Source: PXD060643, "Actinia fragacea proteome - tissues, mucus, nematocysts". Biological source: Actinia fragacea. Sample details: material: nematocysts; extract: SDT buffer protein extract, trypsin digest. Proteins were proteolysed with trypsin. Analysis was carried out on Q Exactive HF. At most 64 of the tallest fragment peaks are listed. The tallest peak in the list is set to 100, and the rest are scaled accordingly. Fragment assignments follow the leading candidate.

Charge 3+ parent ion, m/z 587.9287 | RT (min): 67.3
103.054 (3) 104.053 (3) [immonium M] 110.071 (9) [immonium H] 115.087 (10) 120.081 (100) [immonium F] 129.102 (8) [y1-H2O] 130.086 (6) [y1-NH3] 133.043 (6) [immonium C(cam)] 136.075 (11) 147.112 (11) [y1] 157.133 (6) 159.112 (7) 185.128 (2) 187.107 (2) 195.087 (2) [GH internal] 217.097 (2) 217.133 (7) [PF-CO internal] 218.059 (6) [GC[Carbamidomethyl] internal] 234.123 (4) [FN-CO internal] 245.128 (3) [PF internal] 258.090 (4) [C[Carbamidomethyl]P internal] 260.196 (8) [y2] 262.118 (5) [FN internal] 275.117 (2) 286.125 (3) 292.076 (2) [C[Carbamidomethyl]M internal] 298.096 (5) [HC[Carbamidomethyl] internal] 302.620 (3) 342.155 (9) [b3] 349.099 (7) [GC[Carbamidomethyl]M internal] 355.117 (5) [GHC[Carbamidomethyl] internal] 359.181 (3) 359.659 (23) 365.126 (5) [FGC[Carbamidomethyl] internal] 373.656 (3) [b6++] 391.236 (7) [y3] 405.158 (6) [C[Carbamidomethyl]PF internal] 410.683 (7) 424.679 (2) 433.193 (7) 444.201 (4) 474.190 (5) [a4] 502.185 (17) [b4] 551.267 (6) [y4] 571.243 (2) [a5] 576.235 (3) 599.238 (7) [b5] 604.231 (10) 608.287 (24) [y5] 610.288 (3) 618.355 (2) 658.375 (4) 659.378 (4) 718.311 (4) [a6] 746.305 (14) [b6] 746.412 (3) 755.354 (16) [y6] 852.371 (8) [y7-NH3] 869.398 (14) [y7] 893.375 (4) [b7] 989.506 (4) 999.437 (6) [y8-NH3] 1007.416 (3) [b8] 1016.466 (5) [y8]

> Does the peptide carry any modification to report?
Yes, record carbamidomethylation on C4 and carbamidomethylation on C11.

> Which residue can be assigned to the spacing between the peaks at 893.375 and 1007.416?
The gap is 114.041, which matches asparagine (N), residue mass 114.043.

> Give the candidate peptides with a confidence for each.
1) FGHC[Carbamidomethyl]PFFNFGC[Carbamidomethyl]MLK (99%)

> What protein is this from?
Uncharacterized protein LOC116290938 (LOC116290938, A0A6P8HMQ5, Actinia tenebrosa), residues 319 to 332 (shared; other genes: 1).